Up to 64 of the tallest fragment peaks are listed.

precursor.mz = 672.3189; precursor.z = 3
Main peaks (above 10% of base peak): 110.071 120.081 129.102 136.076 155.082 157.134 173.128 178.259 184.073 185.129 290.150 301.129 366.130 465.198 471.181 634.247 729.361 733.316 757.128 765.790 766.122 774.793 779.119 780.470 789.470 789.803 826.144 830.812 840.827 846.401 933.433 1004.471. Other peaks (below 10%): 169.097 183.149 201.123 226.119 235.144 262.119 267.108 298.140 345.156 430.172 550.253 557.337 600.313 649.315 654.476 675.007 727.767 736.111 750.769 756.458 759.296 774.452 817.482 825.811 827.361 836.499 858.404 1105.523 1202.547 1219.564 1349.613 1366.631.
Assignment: AISDYVFNTASLVYHEEG
How sure: almost certain
Molecular formula: C91H131N21O31
Theoretical neutral mass: 2013.9320 Da
Protein's organism: Homo sapiens
Measured neutral mass: 2013.935 Da
Order not fixed by the main ion series: A1-I2, S3-Y5, H15-G18
Peak identities: 110.071 -> imm. H, 120.081 -> imm. F, 136.076 -> imm. Y, 157.134 -> a(2), 173.128 -> IS-CO internal, 185.129 -> b(2), 201.123 -> IS internal, 262.119 -> FN internal, 267.108 -> HE internal, 301.129 -> YH internal, 366.130 -> SDY internal, 430.172 -> YHE internal, 465.198 -> SDYV internal, 471.181 -> y(4), 550.253 -> b(5), 634.247 -> y(5), 649.315 -> b(6), 733.316 -> y(6), 846.401 -> y(7), 933.433 -> y(8), 1004.471 -> y(9), 1105.523 -> y(10), 1219.564 -> y(11), 1349.613 -> y(12)-NH3, 1366.631 -> y(12)

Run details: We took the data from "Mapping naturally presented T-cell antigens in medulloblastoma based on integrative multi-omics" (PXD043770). Sample species: Homo sapiens. Sample conditions: material: brain tumor tissue; clinical group: medulloblastoma; extract: HLA class II immunoprecipitation (Tü39 and L243). The peptides went into the measurement without being digested by a protease. The measurements used Orbitrap Fusion Lumos as the mass spectrometer and HCD for fragmentation.